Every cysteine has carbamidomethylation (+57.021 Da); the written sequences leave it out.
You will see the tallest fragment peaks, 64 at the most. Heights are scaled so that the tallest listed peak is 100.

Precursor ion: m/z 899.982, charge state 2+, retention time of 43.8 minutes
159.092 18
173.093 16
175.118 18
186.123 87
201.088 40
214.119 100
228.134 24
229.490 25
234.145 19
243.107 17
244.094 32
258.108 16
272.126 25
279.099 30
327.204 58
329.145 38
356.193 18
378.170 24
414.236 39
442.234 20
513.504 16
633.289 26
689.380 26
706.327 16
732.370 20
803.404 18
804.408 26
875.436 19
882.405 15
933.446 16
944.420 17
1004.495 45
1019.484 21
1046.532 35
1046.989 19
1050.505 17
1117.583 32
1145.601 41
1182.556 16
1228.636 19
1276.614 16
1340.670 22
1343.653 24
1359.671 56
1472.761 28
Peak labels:
- y2, 234.145
- y6, 689.380
- y7, 804.408
- y8, 875.436
- y9, 1004.495
- y10, 1117.583
- y12, 1359.671
- y13, 1472.761
- b2, 214.119
- b3, 327.204
- a2, 186.123
- int(LNQ), 356.193
- int(QLEA), 442.234
Top hit: NVILNQLEADLNDLSK
Confidence: 0.99
Lower-ranked matches: none in contention
PTMs: none; Formula: C77H131N21O28; Monoisotopic mass: 1797.9472 Da; Matched intensity: 42%; Bonds covered: 9 of 15; Measured neutral mass: 1797.949 Da; Order not fixed by the main ion series: N1-V2, N5-Q6, L11-L14, S15-K16

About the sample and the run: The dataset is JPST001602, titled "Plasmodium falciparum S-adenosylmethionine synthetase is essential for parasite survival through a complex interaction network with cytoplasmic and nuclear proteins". Sample details: organism: Plasmodium falciparum; strain: NF54; extract: streptavidin pull-down of biotinylated proteins; method: nanoLC-MS/MS Orbitrap Exploris 480 DDA positive mode. The protease here was trypsin. Fragmentation method: HCD.